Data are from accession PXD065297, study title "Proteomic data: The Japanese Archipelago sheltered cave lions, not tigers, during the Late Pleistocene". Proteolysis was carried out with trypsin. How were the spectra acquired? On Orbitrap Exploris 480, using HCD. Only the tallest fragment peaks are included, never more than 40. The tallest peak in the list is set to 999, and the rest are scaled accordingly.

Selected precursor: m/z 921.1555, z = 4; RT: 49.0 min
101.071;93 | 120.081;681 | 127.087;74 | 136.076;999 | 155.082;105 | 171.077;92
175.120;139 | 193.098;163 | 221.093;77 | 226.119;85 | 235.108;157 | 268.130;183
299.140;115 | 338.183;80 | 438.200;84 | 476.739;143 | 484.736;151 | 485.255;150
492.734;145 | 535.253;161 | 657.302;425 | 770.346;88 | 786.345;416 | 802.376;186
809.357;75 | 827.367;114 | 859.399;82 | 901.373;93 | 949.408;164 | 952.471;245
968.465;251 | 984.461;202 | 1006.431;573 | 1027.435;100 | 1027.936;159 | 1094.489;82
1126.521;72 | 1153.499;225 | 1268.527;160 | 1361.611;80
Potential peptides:
1. GSQGSQGPAGPP(+15.99)GPP(+15.99)GP(+15.99)PGP(+15.99)PGPSGGGYDFGYEGDFYR (doubtful)
Labelled peaks: Q immonium (101.071), F immonium (120.081), internal GP-CO (127.087), Y immonium (136.076), internal GP (155.082), internal P(+15.99)G (171.077), y1 (175.120), internal GY-CO (193.098), internal GY (221.093), internal GPA (226.119), internal GPP(+15.99) (268.130), y2 (338.183), internal P(+15.99)GPP(+15.99)G (438.200), y3 (485.255), internal PP(+15.99)GPP(+15.99)G (535.253), y5 (657.302), b9 (770.346), y6 (786.345), b10-H2O (809.357), b10 (827.367), y7 (949.408), y8 (1006.431), y19^2+ (1027.435), y19^2+ 13C (1027.936), b13 (1094.489), y9 (1153.499), y10 (1268.527), b16 (1361.611)